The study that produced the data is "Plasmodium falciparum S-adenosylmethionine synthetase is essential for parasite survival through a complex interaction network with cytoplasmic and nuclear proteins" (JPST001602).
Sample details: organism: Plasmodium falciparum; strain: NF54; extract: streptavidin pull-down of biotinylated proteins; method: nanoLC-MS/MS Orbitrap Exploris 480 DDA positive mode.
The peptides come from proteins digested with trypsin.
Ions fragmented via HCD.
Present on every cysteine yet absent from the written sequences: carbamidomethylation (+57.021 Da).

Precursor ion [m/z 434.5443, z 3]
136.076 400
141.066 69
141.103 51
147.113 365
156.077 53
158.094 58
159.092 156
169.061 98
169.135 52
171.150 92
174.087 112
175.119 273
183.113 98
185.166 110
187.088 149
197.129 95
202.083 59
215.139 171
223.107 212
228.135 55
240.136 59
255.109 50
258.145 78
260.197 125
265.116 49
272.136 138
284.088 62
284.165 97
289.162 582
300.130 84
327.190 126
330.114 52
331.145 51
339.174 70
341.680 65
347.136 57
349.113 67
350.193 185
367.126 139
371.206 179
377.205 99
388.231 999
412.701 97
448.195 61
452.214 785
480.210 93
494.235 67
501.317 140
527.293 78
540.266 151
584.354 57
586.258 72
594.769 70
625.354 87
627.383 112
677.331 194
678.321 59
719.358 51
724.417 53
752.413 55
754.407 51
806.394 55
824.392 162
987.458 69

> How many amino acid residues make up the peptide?
The peptide is 10 residues long.

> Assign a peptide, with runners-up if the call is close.
INSYFHYTEK
Confidence in the match: firm, 99%
Other candidates: none in contention

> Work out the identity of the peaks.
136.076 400 immonium Y
141.066 69 ?
141.103 51 ?
147.113 365 y(1)
156.077 53 ?
158.094 58 ?
159.092 156 ?
169.061 98 ?
169.135 52 ?
171.150 92 ?
174.087 112 ?
175.119 273 ?
183.113 98 ?
185.166 110 ?
187.088 149 ?
197.129 95 ?
202.083 59 ?
215.139 171 ?
223.107 212 ?
228.135 55 b(2)
240.136 59 ?
255.109 50 ?
258.145 78 y(2)-H2O
260.197 125 ?
265.116 49 ?
272.136 138 ?
284.088 62 ?
284.165 97 ?
289.162 582 ?
300.130 84 ?
327.190 126 ?
330.114 52 ?
331.145 51 ?
339.174 70 ?
341.680 65 ?
347.136 57 ?
349.113 67 ?
350.193 185 ?
367.126 139 ?
371.206 179 ?
377.205 99 y(3)
388.231 999 ?
412.701 97 y(6)++
448.195 61 ?
452.214 785 ?
480.210 93 ?
494.235 67 y(7)++
501.317 140 ?
527.293 78 ?
540.266 151 y(4)
584.354 57 ?
586.258 72 y(9)-NH3++
594.769 70 y(9)++
625.354 87 ?
627.383 112 ?
677.331 194 y(5)
678.321 59 ?
719.358 51 ?
724.417 53 ?
752.413 55 ?
754.407 51 ?
806.394 55 y(6)-H2O
824.392 162 y(6)
987.458 69 y(7)

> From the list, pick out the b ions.
b2.

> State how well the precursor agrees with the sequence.
The theoretical value, m/z 434.5435, yields a relative error of +1.7 ppm.

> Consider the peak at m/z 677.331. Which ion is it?
m/z 677.331 represents y(5), namely the last 5 residues (HYTEK), charge 1+.